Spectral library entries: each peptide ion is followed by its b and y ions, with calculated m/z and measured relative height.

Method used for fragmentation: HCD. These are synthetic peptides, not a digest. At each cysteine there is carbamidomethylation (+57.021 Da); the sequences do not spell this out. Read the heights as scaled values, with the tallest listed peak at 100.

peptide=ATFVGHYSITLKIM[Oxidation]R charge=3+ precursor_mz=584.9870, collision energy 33
667.866	100.00 (y11^2)
717.400	43.99 (y12^2)
173.092	39.99 (b2)
563.333	38.99 (y4)
790.935	36.01 (y13^2)
977.581	35.01 (y8)
435.238	31.01 (y3)
639.355	30.00 (y10^2)
1140.645	28.00 (y9)
676.417	27.00 (y5)
777.465	27.00 (y6)
175.119	23.00 (y1)
570.826	20.00 (y9^2)
320.160	15.00 (b3)
282.170	11.00 (y4^2)
322.154	10.00 (y2)
389.236	10.00 (y6^2)
863.405	10.00 (b8)
890.549	9.00 (y7)
613.309	8.00 (b6)
489.294	7.00 (y8^2)
776.373	7.00 (b7)
841.458	7.00 (y14^2)
338.712	6.00 (y5^2)
659.861	5.00 (b12^2)
419.229	4.00 (b4)
445.778	3.00 (y7^2)
1334.725	3.00 (y11)

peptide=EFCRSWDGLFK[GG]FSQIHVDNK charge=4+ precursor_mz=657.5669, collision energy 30
738.883	100.00 (y11^2)
261.156	93.02 (y2)
665.349	75.00 (y10^2)
544.280	54.98 (y9^2)
492.925	54.00 (y11^3)
612.310	47.00 (y5)
1038.410	35.01 (b8)
784.383	34.01 (y18^3)
1087.553	26.00 (y9)
940.485	25.00 (y8)
981.388	25.00 (b7)
475.251	24.00 (y4)
1151.494	23.00 (b9)
376.183	22.00 (y3)
823.936	20.00 (y13^2)
881.450	20.00 (y14^2)
147.113	16.00 (y1)
549.626	16.00 (y13^3)
470.746	15.00 (y8^2)
530.619	14.00 (y12^3)
443.902	13.00 (y10^3)
725.394	13.00 (y6)
789.704	13.00 (b18^3)
576.251	12.00 (b9^2)
1298.562	12.00 (b10)
853.453	11.00 (y7)
795.425	10.00 (y12^2)
306.659	9.00 (y5^2)
833.406	9.00 (y19^3)
519.709	8.00 (b8^2)
277.118	7.00 (b2)
770.854	6.00 (b11^2)
587.969	5.00 (y14^3)
866.361	5.00 (b6)

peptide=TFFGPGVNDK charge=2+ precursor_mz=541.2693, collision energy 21
833.415	100.00 (y8)
249.123	66.02 (b2)
686.347	39.99 (y7)
417.211	25.00 (y8^2)
629.325	20.00 (y6)
396.192	11.00 (b3)
532.273	10.00 (y5)
453.213	6.00 (b4)
490.745	6.00 (y9^2)
315.166	5.00 (y6^2)
376.183	5.00 (y3)
147.113	2.00 (y1)
706.356	2.00 (b7)
980.484	1.00 (y9)

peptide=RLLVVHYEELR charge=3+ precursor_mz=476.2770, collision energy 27
581.413	100.00 (b5)
709.352	93.02 (y5)
359.740	52.98 (b6^2)
423.709	47.00 (y6^2)
546.288	43.99 (y4)
288.203	32.01 (y2)
482.345	31.01 (b4)
570.314	24.00 (b9^2)
846.410	18.01 (y6)
505.793	14.00 (b8^2)
718.472	14.00 (b6)
175.119	11.00 (y1)
417.246	11.00 (y3)
441.271	8.00 (b7^2)
383.277	6.00 (b3)
355.179	5.00 (y5^2)
473.243	4.00 (y7^2)
626.856	3.00 (b10^2)
635.861	3.00 (y10^2)
945.479	3.00 (y7)
579.319	2.00 (y9^2)
270.192	1.00 (b2)
522.777	1.00 (y8^2)

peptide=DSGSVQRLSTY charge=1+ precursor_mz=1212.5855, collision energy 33
1097.559	100.00 (y10)
730.348	17.00 (b7)
347.120	8.00 (b4)
1031.512	6.00 (b10)
446.188	5.00 (b5)
639.346	5.00 (y5)
574.247	4.00 (b6)
767.405	4.00 (y6)
843.432	4.00 (b8)
1010.527	3.00 (y9)
866.473	2.00 (y7)
930.464	2.00 (b9)
953.505	2.00 (y8)
203.066	1.00 (b2)
283.129	1.00 (y2)

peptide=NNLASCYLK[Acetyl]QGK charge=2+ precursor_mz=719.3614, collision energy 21
1025.508	100.00 (y8)
1096.546	98.00 (y9)
342.177	66.99 (b3)
229.093	52.98 (b2)
413.214	38.99 (b4)
1209.630	31.01 (y10)
332.193	27.00 (y3)
502.298	26.00 (y4)
938.476	26.00 (y7)
204.134	23.00 (y2)
778.446	17.00 (y6)
605.318	16.00 (y10^2)
615.382	13.00 (y5)
1106.530	13.00 (b9)
1234.589	11.00 (b10)
936.424	9.00 (b8)
500.246	5.00 (b5)
662.340	4.00 (y11^2)
147.113	3.00 (y1)

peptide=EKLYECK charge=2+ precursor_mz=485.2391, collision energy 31
712.333	100.00 (y5)
599.249	87.89 (y4)
307.143	80.81 (y2)
147.113	50.49 (y1)
436.186	40.41 (y3)
420.718	25.24 (y6^2)
371.229	19.19 (b3)
258.145	17.18 (b2)
534.292	8.08 (b4)
663.335	4.04 (b5)
823.365	4.04 (b6)
840.428	3.03 (y6)

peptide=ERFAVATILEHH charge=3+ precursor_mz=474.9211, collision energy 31
535.262	100.00 (y4)
156.077	70.02 (y1)
603.325	64.01 (b5)
674.362	62.99 (b6)
775.410	56.01 (b7)
504.257	54.00 (b4)
293.136	34.01 (y2)
422.178	34.01 (y3)
648.346	33.01 (y5)
749.394	22.00 (y6)
888.494	14.00 (b8)
324.677	13.00 (y5^2)
268.135	11.00 (y4^2)
375.201	9.00 (y6^2)
820.431	8.00 (y7)
647.357	7.00 (y11^2)
337.685	6.00 (b6^2)
433.219	5.00 (b3)
286.151	4.00 (b2)
388.208	4.00 (b7^2)
410.719	4.00 (y7^2)
634.343	3.00 (b11^2)
252.632	2.00 (b4^2)
302.166	1.00 (b5^2)

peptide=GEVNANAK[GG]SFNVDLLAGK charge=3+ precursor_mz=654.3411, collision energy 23
838.442	100.00 (y15^2)
887.976	62.01 (y16^2)
781.420	42.99 (y14^2)
829.478	41.99 (y8)
187.071	37.99 (b2)
616.366	37.01 (y6)
745.902	35.01 (y13^2)
1063.578	26.00 (y10)
715.435	23.00 (y7)
653.362	18.01 (y11^2)
286.140	17.00 (b3)
688.880	14.00 (y12^2)
275.171	12.00 (y3)
879.444	11.00 (b16^2)
976.546	11.00 (y9)
204.134	9.00 (y2)
471.220	9.00 (b5)
501.340	7.00 (y5)
656.300	7.00 (b7)
388.255	6.00 (y4)
400.183	6.00 (b4)
673.328	6.00 (b12^2)
488.777	5.00 (y9^2)
532.293	5.00 (y10^2)
623.794	5.00 (b11^2)
898.438	5.00 (b8)
985.470	5.00 (b9)
585.263	4.00 (b6)
843.926	4.00 (b15^2)
415.243	3.00 (y8^2)
493.239	3.00 (b9^2)
566.773	3.00 (b10^2)
449.723	2.00 (b8^2)
730.842	2.00 (b13^2)
1132.538	2.00 (b10)
1305.716	2.00 (y11)
1376.753	1.00 (y12)

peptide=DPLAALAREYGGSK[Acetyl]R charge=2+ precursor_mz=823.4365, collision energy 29
765.923	100.00 (y14^2)
175.119	2.00 (y1)
709.363	2.00 (y6)
326.171	1.00 (b3)
397.208	1.00 (b4)
468.245	1.00 (b5)